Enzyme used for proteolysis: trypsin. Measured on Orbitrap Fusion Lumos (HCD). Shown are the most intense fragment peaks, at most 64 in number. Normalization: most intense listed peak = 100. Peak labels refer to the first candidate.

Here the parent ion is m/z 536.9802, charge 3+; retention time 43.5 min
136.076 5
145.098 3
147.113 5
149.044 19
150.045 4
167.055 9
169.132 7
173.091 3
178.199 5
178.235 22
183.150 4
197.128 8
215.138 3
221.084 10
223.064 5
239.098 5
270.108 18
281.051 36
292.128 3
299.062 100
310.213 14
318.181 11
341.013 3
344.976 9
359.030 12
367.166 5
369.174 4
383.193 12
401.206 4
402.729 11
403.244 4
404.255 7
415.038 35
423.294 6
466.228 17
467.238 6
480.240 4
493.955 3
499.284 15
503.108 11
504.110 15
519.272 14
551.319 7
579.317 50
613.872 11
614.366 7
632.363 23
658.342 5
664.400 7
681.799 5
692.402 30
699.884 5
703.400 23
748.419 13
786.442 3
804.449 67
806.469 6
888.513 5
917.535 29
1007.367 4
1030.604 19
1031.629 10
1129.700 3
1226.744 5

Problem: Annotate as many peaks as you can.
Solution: 804.449 y(7), 579.317 b(6), 692.402 b(7), 917.535 y(8), 703.400 y(6), 632.363 y(5), 1030.604 y(9), 270.108 int PGD, 466.228 int PGDPV, 499.284 y(14)(3+), 519.272 y(4), 310.213 int PVL, 748.419 y(14)(2+), 383.193 b(4), 613.872 y(11)(2+), 402.729 y(7)(2+), 197.128 int PV, 551.319 a(6), 404.255 y(3), 699.884 y(13)(2+), 1226.744 y(11), 147.113 y(1), 888.513 b(9)-H2O, 480.240 b(5), 183.150 a(2), 401.206 int TALD, 1129.700 y(10), 786.442 y(7)-H2O, 215.138 int IT, 173.091 int TA, 145.098 int TA-CO

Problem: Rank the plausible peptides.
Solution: LPGDPVLITALDKEK
Certainty: 99%